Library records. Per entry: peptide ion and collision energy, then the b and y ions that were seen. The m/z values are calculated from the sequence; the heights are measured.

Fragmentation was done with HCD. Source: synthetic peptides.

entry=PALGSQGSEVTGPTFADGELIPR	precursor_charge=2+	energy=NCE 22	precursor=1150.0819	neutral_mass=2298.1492
    175.119[9%] <y1>
    272.172[100%] <y2>
    385.256[8%] <y3>
    426.235[7%] <b5>
    498.340[10%] <y4>
    554.293[11%] <b6>
    684.404[41%] <y6>
    698.347[8%] <b8>
    799.431[9%] <y7>
    827.389[15%] <b9>
    870.468[16%] <y8>
    926.458[34%] <b10>
    1009.495[13%] <y20 2+>
    1027.505[40%] <b11>
    1066.037[18%] <y21 2+>
    1084.527[22%] <b12>
    1118.584[10%] <y10>
    1215.637[19%] <y11>
    1272.658[43%] <y12>
    1373.706[43%] <y13>
    1601.817[7%] <y15>
    1615.760[12%] <b17>
//

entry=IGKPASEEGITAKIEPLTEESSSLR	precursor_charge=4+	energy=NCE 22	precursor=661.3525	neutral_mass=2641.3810
    171.113[2%] <b2>
    175.119[8%] <y1>
    231.637[1%] <y4 2+>
    275.153[5%] <y5 2+>
    288.203[8%] <y2>
    299.208[9%] <b3>
    339.674[7%] <y6 2+>
    342.190[3%] <b7 2+>
    375.235[22%] <y3>
    404.196[14%] <y7 2+>
    406.711[10%] <b8 2+>
    435.222[13%] <b9 2+>
    454.720[55%] <y8 2+>
    462.267[46%] <y4>
    467.298[1%] <b5>
    491.764[23%] <b10 2+>
    508.947[9%] <b15 3+>
    541.298[46%] <b16 3+>
    542.288[18%] <b11 2+>
    549.299[100%] <y5>
    554.330[2%] <b6>
    559.788[14%] <y10 2+>
    577.806[3%] <b12 2+>
    578.993[10%] <b17 3+>
    612.675[41%] <b18 3+>
    624.309[1%] <y11 2+>
    641.854[4%] <b13 2+>
    655.690[10%] <b19 3+>
    678.342[71%] <y6>
    683.372[5%] <b7>
    698.396[5%] <b14 2+>
    698.704[10%] <b20 3+>
    727.714[7%] <b21 3+>
    744.899[2%] <y13 2+>
    762.917[65%] <b15 2+>
    780.417[6%] <y14 2+>
    782.067[3%] <y22 3+>
    807.384[38%] <y7>
    811.443[11%] <b16 2+>
    812.415[9%] <b8>
    824.766[1%] <y23 3+>
    830.941[21%] <y15 2+>
    843.773[3%] <y24 3+>
    867.985[69%] <b17 2+>
    869.436[15%] <b9>
    887.483[2%] <y16 2+>
    908.432[30%] <y8>
    915.994[5%] <y17 2+>
    918.509[29%] <b18 2+>
    982.520[5%] <b10>
    983.031[18%] <b19 2+>
    1021.516[1%] <y9>
    1047.552[3%] <b20 2+>
    1083.568[1%] <b11>
    1118.569[2%] <y10>
    1154.605[1%] <b12>
//

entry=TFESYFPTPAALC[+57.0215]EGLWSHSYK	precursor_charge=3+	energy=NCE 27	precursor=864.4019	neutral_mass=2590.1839
    147.113[1%] <y1>
    199.108[5%] <y3 2+>
    249.123[45%] <b2>
    310.176[2%] <y2>
    378.166[17%] <b3>
    397.208[6%] <y3>
    465.198[9%] <b4>
    534.267[2%] <y4>
    621.299[8%] <y5>
    628.261[7%] <b5>
    725.843[4%] <y12 2+>
    775.330[5%] <b6>
    807.378[6%] <y6>
    809.888[52%] <y14 2+>
    860.412[7%] <y15 2+>
    908.938[100%] <y16 2+>
    977.484[7%] <y8>
    982.472[55%] <y17 2+>
    1064.004[7%] <y18 2+>
    1106.526[4%] <y9>
    1107.520[16%] <y19 2+>
    1172.041[9%] <y20 2+>
    1266.557[10%] <y10>
    1379.641[5%] <y11>
    1450.678[5%] <y12>
    1618.768[8%] <y14>
//

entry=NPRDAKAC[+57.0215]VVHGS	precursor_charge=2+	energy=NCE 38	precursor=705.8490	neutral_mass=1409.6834
    300.130[100%] <y3>
    368.204[11%] <b3>
    377.204[8%] <b7 2+>
    399.199[11%] <y4>
    457.219[8%] <b8 2+>
    483.231[7%] <b4>
    506.753[13%] <b9 2+>
    624.817[44%] <b11 2+>
    653.328[14%] <b12 2+>
    682.363[11%] <b6>
    753.400[9%] <b7>
    1012.499[19%] <b9>
    1111.568[34%] <b10>
//

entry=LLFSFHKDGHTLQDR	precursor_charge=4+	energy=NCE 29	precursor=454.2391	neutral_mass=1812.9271
    175.119[12%] <y1>
    227.175[14%] <b2>
    290.146[1%] <y2>
    385.201[2%] <y6 2+>
    402.871[7%] <y10 3+>
    413.712[13%] <y7 2+>
    418.204[12%] <y3>
    437.253[3%] <b7 2+>
    451.893[12%] <y11 3+>
    471.225[2%] <y8 2+>
    480.904[24%] <y12 3+>
    523.277[2%] <b9 2+>
    529.927[100%] <y13 3+>
    531.289[13%] <y4>
    535.273[18%] <y9 2+>
    567.622[33%] <y14 3+>
    603.802[26%] <y10 2+>
    632.336[29%] <y5>
    677.337[15%] <y11 2+>
    720.853[32%] <y12 2+>
    769.395[1%] <y6>
    794.387[7%] <y13 2+>
    826.417[3%] <y7>
    941.444[4%] <y8>
    1069.538[2%] <y9>
//

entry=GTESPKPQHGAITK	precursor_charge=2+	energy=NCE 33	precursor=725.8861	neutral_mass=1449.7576
    147.113[13%] <y1>
    159.076[11%] <b2>
    248.160[68%] <y2>
    288.119[12%] <b3>
    361.245[11%] <y3>
    375.151[14%] <b4>
    489.303[36%] <y5>
    490.288[8%] <y9 2+>
    510.249[34%] <b10 2+>
    538.814[49%] <y10 2+>
    545.767[93%] <b11 2+>
    582.330[38%] <y11 2+>
    602.309[55%] <b12 2+>
    626.362[14%] <y6>
    646.852[16%] <y12 2+>
    652.833[12%] <b13 2+>
    825.410[9%] <b8>
    851.473[100%] <y8>
    962.469[13%] <b9>
    979.568[9%] <y9>
    1076.621[54%] <y10>
    1090.528[13%] <b11>
    1163.653[9%] <y11>
    1203.612[37%] <b12>
//

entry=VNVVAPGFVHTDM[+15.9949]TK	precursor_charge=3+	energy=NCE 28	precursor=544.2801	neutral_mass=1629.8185
    147.113[2%] <y1>
    214.119[41%] <b2>
    313.187[15%] <b3>
    374.668[2%] <y6 2+>
    526.247[3%] <y9 2+>
    574.774[100%] <y10 2+>
    610.292[60%] <y11 2+>
    659.827[28%] <y12 2+>
    709.361[20%] <y13 2+>
    748.329[9%] <y6>
    766.382[3%] <y14 2+>
    847.398[5%] <y7>
    1051.488[2%] <y9>
    1148.541[13%] <y10>
    1219.578[2%] <y11>
//

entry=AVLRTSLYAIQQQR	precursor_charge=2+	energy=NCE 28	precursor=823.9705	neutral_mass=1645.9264
    171.113[21%] <b2>
    175.119[100%] <y1>
    431.236[26%] <y3>
    440.298[50%] <b4>
    559.295[47%] <y4>
    672.379[31%] <y5>
    743.416[43%] <y6>
    904.525[29%] <b8>
    906.479[54%] <y7>
    1088.646[76%] <b10>
    1106.595[54%] <y9>
    1207.643[76%] <y10>
    1216.705[55%] <b11>
    1472.822[47%] <b13>
//

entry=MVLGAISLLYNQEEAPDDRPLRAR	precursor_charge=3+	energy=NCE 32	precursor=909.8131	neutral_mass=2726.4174
    175.119[10%] <y1>
    231.116[100%] <b2>
    246.156[4%] <y2>
    306.701[3%] <y5 2+>
    344.200[11%] <b3>
    384.751[23%] <y6 2+>
    401.222[15%] <b4>
    442.265[36%] <y7 2+>
    472.259[32%] <b5>
    548.305[5%] <y9 2+>
    583.823[12%] <y10 2+>
    585.343[8%] <b6>
    612.394[18%] <y5>
    648.344[8%] <y11 2+>
    672.375[3%] <b7>
    712.866[3%] <y12 2+>
    768.495[38%] <y6>
    776.895[8%] <y13 2+>
    883.522[35%] <y7>
    915.448[40%] <y15 2+>
    971.990[43%] <y16 2+>
    1028.532[24%] <y17 2+>
    1072.048[80%] <y18 2+>
    1128.590[35%] <y19 2+>
    1163.591[7%] <b21 2+>
    1164.109[21%] <y20 2+>
    1166.639[3%] <y10>
    1192.620[73%] <y21 2+>
    1241.642[13%] <b22 2+>
    1249.161[50%] <y22 2+>
    1298.696[5%] <y23 2+>
//